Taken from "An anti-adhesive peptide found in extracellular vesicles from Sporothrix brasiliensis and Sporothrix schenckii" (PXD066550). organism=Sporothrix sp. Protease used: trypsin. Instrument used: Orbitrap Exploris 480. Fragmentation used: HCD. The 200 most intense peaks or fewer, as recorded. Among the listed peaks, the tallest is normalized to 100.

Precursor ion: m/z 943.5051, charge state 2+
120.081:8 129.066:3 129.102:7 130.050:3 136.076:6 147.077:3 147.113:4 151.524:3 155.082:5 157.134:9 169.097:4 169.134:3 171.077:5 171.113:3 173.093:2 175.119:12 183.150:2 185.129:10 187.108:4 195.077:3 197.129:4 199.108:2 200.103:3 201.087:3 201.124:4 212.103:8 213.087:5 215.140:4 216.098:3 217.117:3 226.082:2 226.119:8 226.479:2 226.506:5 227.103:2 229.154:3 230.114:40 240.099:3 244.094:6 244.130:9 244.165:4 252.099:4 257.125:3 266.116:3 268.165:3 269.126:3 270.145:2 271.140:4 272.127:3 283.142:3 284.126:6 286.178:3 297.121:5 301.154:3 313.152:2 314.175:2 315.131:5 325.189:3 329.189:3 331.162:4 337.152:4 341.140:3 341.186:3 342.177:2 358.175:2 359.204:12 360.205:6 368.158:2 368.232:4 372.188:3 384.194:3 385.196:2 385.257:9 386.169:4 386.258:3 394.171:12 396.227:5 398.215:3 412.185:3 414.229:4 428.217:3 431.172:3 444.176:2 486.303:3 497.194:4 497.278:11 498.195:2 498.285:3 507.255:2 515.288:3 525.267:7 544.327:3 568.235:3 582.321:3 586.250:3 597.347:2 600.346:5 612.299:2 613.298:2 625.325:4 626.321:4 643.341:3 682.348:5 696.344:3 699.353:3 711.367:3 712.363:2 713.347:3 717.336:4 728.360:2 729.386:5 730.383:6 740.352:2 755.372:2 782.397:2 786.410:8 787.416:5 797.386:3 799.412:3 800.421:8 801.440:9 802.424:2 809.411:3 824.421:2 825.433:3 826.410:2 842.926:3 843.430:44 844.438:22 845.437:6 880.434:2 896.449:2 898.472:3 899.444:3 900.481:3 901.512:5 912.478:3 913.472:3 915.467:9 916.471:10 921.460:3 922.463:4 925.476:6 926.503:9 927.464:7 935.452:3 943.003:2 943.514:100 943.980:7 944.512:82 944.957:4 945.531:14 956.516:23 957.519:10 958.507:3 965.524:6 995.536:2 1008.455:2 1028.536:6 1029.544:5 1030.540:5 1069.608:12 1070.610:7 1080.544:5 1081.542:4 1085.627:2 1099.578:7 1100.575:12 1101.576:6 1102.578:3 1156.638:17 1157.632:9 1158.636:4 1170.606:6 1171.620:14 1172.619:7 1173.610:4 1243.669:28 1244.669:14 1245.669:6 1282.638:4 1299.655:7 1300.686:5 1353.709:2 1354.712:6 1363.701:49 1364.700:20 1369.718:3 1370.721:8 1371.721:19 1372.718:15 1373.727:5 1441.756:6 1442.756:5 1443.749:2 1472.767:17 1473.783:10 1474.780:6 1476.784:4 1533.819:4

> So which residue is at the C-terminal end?
Residue: arginine (R).

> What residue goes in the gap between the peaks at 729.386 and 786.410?
A difference of 57.024 is observed; it matches glycine (G), residue mass 57.021.

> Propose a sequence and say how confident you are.
ALTQTQSSLLGGENTPLR
Certainty: high, 99%

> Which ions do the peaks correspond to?
175.119 (y1) | 385.257 (y3) | 486.303 (y4) | 600.346 (y5) | 729.386 (y6) | 786.410 (y7) | 843.430 (y8) | 956.516 (y9) | 1069.608 (y10) | 1156.638 (y11) | 1243.669 (y12) | 1371.721 (y13) | 1472.767 (y14) | 185.129 (b2) | 286.178 (b3) | 414.229 (b4) | 515.288 (b5) | 643.341 (b6) | 730.383 (b7) | 368.232 (y3-17) | 711.367 (y6-18) | 825.433 (y8-18) | 826.410 (y8-17) | 1353.709 (y13-18) | 1354.712 (y13-17) | 842.926 (y16-17^2) | 268.165 (b3-18) | 396.227 (b4-18) | 497.278 (b5-18) | 625.325 (b6-18) | 713.347 (b7-17) | 912.478 (b9-18) | 157.134 (a2) | 313.152 (internal NTP) | 331.162 (internal TQT) | 358.175 (internal QTQ) | 386.258 (y3 iso1) | 498.285 (b5-18 iso1) | 787.416 (y7 iso1) | 844.438 (y8 iso1) | 845.437 (y8 iso2) | 957.519 (y9 iso1) | 1070.610 (y10 iso1) | 1157.632 (y11 iso1) | 1158.636 (y11 iso2) | 1244.669 (y12 iso1) | 1245.669 (y12 iso2) | 1372.718 (y13 iso1) | 1373.727 (y13 iso2) | 1473.783 (y14 iso1) | 1474.780 (y14 iso2)
Another precursor seems to contribute: ENAEAAQAALDAGEALPSR (2+, m/z 942.46): 244.094 (b2) | 315.131 (b3) | 359.204 (y3) | 444.176 (b4) | 586.250 (b6) | 800.421 (y8) | 1028.536 (y10) | 1099.578 (y11) | 1170.606 (y12)